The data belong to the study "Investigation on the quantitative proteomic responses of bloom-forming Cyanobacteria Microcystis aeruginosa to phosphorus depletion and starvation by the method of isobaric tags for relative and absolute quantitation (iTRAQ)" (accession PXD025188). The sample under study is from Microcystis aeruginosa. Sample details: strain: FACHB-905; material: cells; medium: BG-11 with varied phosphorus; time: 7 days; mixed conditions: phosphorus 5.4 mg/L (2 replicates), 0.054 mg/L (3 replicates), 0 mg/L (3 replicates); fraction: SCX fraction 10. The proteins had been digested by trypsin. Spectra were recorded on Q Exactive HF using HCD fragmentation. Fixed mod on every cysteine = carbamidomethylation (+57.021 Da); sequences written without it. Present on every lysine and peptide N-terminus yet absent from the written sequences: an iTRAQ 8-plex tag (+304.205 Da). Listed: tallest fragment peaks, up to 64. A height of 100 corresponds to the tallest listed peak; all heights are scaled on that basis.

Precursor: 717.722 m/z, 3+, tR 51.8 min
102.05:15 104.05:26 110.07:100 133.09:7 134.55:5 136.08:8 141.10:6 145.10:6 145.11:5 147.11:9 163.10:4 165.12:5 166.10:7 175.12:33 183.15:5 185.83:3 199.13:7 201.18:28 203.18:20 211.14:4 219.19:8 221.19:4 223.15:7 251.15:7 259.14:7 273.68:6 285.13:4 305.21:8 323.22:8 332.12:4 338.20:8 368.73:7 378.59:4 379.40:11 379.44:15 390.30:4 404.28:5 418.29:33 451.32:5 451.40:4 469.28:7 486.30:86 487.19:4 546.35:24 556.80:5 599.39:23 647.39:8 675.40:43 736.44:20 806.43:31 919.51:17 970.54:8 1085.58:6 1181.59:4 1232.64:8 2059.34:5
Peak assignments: 175.12 y1 +R; 486.30 y4 +PLT; 599.39 y5 +I; 736.44 y6 +H; 368.73 y6++; 970.54 y8 +SF; 1085.58 y9 +D; 1232.64 y10 +F; 418.29 b1 +L; 546.35 b2 +Q; 675.40 b3 +E; 806.43 b4 +M; 919.51 b5 +I; 259.14 y2-NH3; 469.28 y4-NH3; 390.30 a1; 183.15 IP-CO internal; 211.14 IP internal; 223.15 HI-CO internal; 251.15 HI internal; 285.13 FH internal; 487.19 DSFH internal; 102.05 immonium E; 104.05 immonium M; 110.07 immonium H; 305.21 whole tag
Putative IDs: {"LQEMIFDSFHIPLTR": "99%"}
Mods: only the fixed ones; Elemental formula: C92[13C]7H155N24[15N]O26S; Calculated monoisotopic mass: 2150.1501 Da; Explained intensity: 70%; Bond coverage: 11 of 14; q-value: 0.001; Protein match: ATP synthase F0 subunit B (MAE_06805, B3DF87); Residues: 37-51; Species: Microcystis aeruginosa; Observed mass: 2150.144 Da